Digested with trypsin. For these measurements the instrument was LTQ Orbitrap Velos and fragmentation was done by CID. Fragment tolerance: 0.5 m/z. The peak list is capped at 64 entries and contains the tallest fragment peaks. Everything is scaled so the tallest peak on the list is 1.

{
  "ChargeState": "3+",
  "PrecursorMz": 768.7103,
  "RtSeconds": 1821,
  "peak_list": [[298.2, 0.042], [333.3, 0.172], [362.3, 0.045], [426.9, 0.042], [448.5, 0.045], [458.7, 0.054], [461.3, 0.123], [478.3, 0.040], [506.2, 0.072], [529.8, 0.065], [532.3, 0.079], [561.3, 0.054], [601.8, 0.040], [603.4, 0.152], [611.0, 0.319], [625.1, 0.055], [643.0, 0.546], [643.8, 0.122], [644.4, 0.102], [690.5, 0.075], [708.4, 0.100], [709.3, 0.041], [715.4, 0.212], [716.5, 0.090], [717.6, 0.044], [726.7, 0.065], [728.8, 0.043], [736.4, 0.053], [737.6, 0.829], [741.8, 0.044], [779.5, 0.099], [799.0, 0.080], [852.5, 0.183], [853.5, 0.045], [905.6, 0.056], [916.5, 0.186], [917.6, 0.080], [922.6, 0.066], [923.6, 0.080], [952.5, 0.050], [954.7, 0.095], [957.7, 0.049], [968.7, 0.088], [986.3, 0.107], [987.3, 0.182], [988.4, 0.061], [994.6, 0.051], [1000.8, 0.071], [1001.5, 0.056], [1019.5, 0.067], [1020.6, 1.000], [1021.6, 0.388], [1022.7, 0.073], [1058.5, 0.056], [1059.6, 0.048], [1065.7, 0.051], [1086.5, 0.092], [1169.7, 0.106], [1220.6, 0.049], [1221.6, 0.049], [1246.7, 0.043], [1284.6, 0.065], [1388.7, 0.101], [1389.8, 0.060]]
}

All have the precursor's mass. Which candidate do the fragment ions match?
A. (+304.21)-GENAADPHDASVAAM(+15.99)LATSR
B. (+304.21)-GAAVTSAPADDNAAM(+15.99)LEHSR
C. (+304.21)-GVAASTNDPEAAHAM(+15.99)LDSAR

(+304.21)-GVAASTNDPEAAHAM(+15.99)LDSAR, labeled C.

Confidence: secure
Explained peaks: b8 (1020.6) | y12(2+) (643.0) | b8 iso1 (1021.6) | y8 (916.5) | y3 (333.3) | b4 (603.4) | b2 (461.3) | b12 (1388.7) | y6 (708.4) | y7 (779.5) | b14(2+) or y15-18(2+) (799.0) | y8 iso1 (917.6) | b3 (532.3) | b5 (690.5) | y18(2+) (922.6) | y10(2+) (529.8) | y12 (1284.6) | b12 iso1 (1389.8) | y10 (1058.5) | b7 (905.6) | y5 (561.3) | b19(2+) (1065.7) | y10 iso1 (1059.6) | b1 (362.3) | b10 (1246.7) | y6 iso1 (709.3)